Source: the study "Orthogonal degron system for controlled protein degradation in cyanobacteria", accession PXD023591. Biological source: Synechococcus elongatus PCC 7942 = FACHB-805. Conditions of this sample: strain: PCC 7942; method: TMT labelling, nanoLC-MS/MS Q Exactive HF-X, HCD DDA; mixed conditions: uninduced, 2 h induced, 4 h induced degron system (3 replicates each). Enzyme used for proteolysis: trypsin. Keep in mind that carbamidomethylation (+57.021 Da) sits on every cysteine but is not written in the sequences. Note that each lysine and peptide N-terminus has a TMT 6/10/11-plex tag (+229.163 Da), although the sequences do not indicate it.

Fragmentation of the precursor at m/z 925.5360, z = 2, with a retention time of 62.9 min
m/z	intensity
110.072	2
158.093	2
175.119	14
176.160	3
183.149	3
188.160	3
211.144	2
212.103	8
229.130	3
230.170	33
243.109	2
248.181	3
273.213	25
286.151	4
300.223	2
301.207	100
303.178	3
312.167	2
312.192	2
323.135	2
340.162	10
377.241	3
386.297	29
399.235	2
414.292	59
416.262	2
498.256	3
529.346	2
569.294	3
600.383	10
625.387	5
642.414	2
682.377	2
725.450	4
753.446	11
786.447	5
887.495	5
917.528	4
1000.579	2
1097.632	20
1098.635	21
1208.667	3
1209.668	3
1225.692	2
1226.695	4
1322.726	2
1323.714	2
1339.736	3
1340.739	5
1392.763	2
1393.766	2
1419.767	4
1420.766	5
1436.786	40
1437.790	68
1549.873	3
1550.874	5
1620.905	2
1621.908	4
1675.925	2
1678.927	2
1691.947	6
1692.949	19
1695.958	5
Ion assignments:
- 175.119: y1
- 303.178: y2
- 416.262: y3
- 529.346: y4
- 600.383: y5
- 786.447: y7
- 887.495: y8
- 1000.579: y9
- 1097.632: y10
- 1225.692: y11
- 1339.736: y12
- 1436.786: y13
- 1549.873: y14
- 301.207: b1
- 414.292: b2
- 625.387: b4
- 753.446: b5
- 158.093: y1-NH3
- 286.151: y2-NH3
- 399.235: y3-NH3
- 1208.667: y11-NH3
- 1419.767: y13-NH3
- 273.213: a1
- 386.297: a2
- 725.450: a5
- 183.149: internal-IP-CO
- 211.144: internal-IP
- 212.103: internal-PN
- 243.109: internal-NQ
- 312.192: internal-PLT
- 340.162: internal-PNQ
- 498.256: internal-PLTGE
- 569.294: internal-PLTGEA
- 230.170: tag ion
- 1098.635: y10 iso1
- 1209.668: y11-NH3 iso1
- 1226.695: y11 iso1
- 1420.766: y13-NH3 iso1
- 1437.790: y13 iso1
- 1550.874: y14 iso1
Call: AIPNQPLTGEALLQR
Chance of being right: 99%
Next best: none
Mods: only the fixed ones
Chemical formula: C79[13C]4H141N22[15N]O24
Theoretical neutral mass: 1849.0624 Da
Intensity explained: 86%
Backbone bonds with an ion: 13 of 14
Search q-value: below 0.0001
Order not shown by the fragments: G9-E10